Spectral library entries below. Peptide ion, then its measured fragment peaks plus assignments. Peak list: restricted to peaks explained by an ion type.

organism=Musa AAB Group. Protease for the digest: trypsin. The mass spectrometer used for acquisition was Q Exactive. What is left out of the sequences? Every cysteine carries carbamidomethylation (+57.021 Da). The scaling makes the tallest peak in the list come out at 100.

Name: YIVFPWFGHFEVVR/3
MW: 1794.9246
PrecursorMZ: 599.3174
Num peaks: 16
136.0750 95 imm(Y)
159.0906 7 imm(W)
175.1183 13 y1
229.1169 5 EV internal
249.1595 100 a2
256.1437 22 PW-CO internal
277.1540 39 b2
284.1392 28 PW internal
373.2495 5 y3
431.2087 6 FPW internal
637.3277 42 y10 2+
649.3618 6 y5
786.4247 9 y6
843.4478 31 y7
990.5151 56 y8
1273.6598 12 y10
Reliability: 99%

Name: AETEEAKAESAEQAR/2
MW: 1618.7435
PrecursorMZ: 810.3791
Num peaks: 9
201.0875 12 b2
302.1335 16 b3
431.1793 17 b4
661.3265 17 y6
830.3808 21 b8
861.4049 100 y8
989.5021 28 y9
1060.5273 22 y10
1061.5306 23 y10 M+1
Reliability: 99%

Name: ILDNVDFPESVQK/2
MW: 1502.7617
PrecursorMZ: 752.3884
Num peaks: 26
120.0808 8 imm(F)
129.1020 15 y1-H2O
130.0876 8 y1-NH3
147.1124 14 y1
199.1790 100 a2
214.1180 7 NV internal
230.0757 27 DN internal
257.1601 8 y2-H2O
258.1439 15 y2-NH3
275.1709 20 y2
329.1454 18 DNV internal
342.2017 20 b3
439.2184 10 b4-NH3
442.2293 16 LDNV internal
444.1702 7 DNVD internal
456.2428 16 b4
461.2676 24 y4
527.3194 9 a5
538.2858 8 b5-NH3
555.3143 12 b5
687.3677 78 y6
834.4334 42 y7
949.4606 80 y8
1048.5278 14 y9
1162.5708 15 y10
1277.5983 37 y11
Reliability: 99%

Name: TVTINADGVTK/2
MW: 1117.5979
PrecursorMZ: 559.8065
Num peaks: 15
86.0969 27 imm(L/I)
129.1009 29 y1-H2O
147.1121 9 y1
173.1261 100 a2
187.1420 19 TI-CO internal
201.1202 39 b2
215.1386 8 TI internal
248.1599 7 y2
284.1588 8 b3-H2O
302.1705 9 b3
404.2508 7 y4
590.3129 5 y6
704.3560 22 y7
817.4398 7 y8
918.4883 29 y9
Reliability: 99%